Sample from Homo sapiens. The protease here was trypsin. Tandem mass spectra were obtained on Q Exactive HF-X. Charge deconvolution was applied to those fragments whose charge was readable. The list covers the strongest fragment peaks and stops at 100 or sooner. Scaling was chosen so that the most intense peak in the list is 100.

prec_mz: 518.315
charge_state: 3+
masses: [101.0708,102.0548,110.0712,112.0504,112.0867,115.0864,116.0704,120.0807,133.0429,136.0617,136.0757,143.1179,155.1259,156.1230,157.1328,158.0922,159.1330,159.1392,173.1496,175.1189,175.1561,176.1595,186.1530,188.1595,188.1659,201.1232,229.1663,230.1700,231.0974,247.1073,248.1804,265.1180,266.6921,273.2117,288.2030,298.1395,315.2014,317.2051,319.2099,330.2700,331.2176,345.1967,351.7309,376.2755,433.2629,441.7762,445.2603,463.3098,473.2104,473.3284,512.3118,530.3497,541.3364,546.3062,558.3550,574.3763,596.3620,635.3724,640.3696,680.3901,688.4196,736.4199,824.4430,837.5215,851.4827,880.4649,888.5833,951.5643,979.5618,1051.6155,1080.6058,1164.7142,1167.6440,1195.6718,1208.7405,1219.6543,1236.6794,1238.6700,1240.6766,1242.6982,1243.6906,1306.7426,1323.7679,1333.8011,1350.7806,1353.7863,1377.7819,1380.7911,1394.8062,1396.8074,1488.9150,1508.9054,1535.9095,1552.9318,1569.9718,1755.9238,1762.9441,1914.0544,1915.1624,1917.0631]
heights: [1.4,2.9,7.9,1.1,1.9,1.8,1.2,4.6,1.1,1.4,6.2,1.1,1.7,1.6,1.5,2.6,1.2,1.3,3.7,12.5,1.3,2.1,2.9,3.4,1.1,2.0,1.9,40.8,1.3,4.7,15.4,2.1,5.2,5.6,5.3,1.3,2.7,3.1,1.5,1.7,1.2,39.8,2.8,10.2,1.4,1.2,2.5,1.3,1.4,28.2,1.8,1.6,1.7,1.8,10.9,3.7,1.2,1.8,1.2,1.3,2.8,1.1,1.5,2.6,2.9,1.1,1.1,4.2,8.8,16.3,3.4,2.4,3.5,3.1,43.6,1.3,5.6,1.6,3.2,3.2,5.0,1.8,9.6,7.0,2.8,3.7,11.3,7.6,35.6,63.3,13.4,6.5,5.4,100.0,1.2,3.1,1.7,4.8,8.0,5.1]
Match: [+229.1629]-N[+0.9840]K[+229.1629]YNTPK[+229.1629] (99%)
Modified residues: a TMT 6/10/11-plex tag on the N-terminus, deamidation on N1, a TMT 6/10/11-plex tag on K2 and a TMT 6/10/11-plex tag on K7
Calculated mass: 1551.9229 Da
Protein match: Large ribosomal subunit protein uL18 (RPL5, P46777)
Location: 42-48
Species: Homo sapiens
Observed mass: 1551.923 Da
Residues the ladder does not order: none
Peak identities:
y1: 376.28
y2: 473.33
y3: 574.38
y4: 688.42
y5: 851.48
y6: 1208.74
b1: 345.20
b2^2: 351.73
b3^2: 433.26
b4: 979.56
b5: 1080.61
y6-17^2: 596.36
a1: 317.21
a3: 837.52
a4: 951.56
precursor-18^3: 512.31
precursor: 1552.93
int(K[+229.1629]YN): 635.37
int(K[+229.1629]YNT): 736.42
immonium Y: 136.08
whole tag: 230.17